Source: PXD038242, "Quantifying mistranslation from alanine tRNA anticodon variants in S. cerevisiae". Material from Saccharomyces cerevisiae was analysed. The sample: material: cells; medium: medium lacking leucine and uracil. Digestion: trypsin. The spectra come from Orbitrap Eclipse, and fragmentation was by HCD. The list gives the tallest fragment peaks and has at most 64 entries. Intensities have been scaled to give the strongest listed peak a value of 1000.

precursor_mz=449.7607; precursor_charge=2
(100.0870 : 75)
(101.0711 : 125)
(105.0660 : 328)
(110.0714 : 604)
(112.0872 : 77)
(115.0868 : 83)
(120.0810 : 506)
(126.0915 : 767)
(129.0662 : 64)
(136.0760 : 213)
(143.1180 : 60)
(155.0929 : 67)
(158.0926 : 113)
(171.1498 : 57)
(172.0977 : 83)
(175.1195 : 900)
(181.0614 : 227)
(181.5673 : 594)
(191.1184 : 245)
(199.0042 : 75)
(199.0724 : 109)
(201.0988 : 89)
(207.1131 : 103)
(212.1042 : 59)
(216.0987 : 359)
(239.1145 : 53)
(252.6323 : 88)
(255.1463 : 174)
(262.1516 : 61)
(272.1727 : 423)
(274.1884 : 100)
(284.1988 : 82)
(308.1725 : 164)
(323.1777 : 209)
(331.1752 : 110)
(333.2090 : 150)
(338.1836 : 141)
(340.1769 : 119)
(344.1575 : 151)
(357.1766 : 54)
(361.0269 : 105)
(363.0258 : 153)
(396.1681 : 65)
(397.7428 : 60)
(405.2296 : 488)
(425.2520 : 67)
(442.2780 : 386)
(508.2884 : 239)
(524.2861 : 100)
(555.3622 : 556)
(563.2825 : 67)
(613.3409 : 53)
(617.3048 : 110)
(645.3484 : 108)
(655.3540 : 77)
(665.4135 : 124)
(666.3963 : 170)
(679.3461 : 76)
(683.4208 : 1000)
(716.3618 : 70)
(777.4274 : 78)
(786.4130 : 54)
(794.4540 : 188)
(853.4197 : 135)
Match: SQQIK(+42.01)PR
Confidence: firm, 99%
Precursor error: +4.0 ppm
Share of listed intensity explained: 45%
Bond coverage: 5 of 6
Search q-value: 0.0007
Measured neutral mass: 897.507 Da
Order not shown by the fragments: S1-Q2
Fragment assignments: y1+ (175.12); y2+ (272.17); y3+ (442.28); y4+ (555.36); y5+ (683.42); b2+ (216.10); b3+ (344.16); y1-NH3+ (158.09); y2-NH3+ (255.15); y3-NH3+ (425.25); y5-NH3+ (666.40); y6-NH3+ (794.45); b2-NH3+ (199.07); immonium Q (101.07); immonium R-NH3 (112.09); immonium K(ac)-NH3 (126.09); immonium K(ac) (143.12)